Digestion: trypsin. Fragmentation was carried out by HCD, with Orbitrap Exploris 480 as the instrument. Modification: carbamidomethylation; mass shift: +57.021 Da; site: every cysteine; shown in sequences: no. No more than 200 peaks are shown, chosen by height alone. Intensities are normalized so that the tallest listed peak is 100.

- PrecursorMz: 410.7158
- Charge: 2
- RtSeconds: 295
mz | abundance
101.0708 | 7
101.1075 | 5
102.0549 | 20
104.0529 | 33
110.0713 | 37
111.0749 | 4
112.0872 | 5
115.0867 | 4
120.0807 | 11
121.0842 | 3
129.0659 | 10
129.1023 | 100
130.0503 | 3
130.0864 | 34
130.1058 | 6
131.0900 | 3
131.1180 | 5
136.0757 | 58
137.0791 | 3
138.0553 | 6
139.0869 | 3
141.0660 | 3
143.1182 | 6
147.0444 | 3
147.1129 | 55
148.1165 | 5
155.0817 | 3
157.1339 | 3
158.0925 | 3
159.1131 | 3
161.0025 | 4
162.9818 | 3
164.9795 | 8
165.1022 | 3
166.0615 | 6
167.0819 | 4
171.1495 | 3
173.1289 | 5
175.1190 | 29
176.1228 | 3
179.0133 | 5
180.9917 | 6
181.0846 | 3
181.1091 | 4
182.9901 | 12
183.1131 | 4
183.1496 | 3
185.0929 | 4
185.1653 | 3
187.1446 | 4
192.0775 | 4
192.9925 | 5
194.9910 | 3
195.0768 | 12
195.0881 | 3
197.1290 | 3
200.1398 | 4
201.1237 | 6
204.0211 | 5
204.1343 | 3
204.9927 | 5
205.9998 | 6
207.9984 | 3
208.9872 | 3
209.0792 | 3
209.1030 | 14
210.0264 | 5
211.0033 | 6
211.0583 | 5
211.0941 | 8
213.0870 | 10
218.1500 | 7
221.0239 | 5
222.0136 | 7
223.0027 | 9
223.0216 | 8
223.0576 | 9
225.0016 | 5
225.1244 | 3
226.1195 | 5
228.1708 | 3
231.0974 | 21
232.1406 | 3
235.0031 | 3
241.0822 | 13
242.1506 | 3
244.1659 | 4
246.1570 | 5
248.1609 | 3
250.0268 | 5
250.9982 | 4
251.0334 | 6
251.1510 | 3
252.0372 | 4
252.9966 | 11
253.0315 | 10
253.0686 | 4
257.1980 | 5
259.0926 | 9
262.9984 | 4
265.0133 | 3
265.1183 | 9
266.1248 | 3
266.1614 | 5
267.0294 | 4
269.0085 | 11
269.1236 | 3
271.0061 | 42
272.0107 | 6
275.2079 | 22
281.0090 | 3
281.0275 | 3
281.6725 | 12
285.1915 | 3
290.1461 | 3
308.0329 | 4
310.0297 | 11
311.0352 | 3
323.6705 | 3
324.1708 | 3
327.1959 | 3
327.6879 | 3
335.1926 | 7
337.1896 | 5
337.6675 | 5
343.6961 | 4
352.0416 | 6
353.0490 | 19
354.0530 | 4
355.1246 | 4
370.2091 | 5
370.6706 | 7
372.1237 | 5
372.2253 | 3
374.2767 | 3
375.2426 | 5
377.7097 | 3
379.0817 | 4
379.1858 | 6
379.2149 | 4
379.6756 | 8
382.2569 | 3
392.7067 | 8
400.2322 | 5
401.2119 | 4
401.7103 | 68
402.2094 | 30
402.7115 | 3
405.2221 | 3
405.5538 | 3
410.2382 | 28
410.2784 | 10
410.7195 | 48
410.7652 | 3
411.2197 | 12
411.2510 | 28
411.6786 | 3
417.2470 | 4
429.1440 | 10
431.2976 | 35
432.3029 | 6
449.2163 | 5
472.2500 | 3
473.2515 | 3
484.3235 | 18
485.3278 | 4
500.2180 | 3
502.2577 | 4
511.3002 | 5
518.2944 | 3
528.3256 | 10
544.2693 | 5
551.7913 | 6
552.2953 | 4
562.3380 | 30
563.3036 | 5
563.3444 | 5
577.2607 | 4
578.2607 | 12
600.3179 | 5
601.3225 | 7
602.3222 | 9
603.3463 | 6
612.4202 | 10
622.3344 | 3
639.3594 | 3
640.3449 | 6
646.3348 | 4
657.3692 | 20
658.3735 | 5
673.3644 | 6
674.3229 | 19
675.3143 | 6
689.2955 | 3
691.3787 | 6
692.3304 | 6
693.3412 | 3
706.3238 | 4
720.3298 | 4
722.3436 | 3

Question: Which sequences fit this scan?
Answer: EEMGVKK
Chance of being right: 95%

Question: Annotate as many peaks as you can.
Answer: 101.1075 imm K, 102.0549 a(1), 104.0529 imm M, 129.1023 y(1)-H2O, 130.0864 y(1)-NH3, 130.1058 y(1)-H2O iso1, 131.0900 y(1)-NH3 iso1, 147.1129 y(1), 148.1165 y(1) iso1, 231.0974 a(2), 241.0822 b(2)-H2O, 257.1980 y(2)-H2O, 259.0926 b(2), 275.2079 y(2), 281.6725 y(5)²⁺, 285.1915 internal GVK, 337.1896 y(6)-H2O²⁺, 372.1237 b(3)-H2O, 374.2767 y(3), 401.7103 parent-H2O²⁺, 402.2094 parent-H2O²⁺ iso1, 402.7115 parent-H2O²⁺ iso2, 429.1440 b(4)-H2O, 431.2976 y(4), 432.3029 y(4) iso1, 562.3380 y(5), 563.3444 y(5) iso1, 673.3644 y(6)-H2O, 674.3229 b(6), 691.3787 y(6)

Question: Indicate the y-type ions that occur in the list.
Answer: y1, y2, y3, y4, y5 and y6.

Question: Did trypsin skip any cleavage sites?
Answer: 1; cleavage was missed after K6.

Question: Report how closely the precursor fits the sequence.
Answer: m/z calculated: 410.7153. Resulting error: +1.2 ppm.

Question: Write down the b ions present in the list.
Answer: b2 and b6.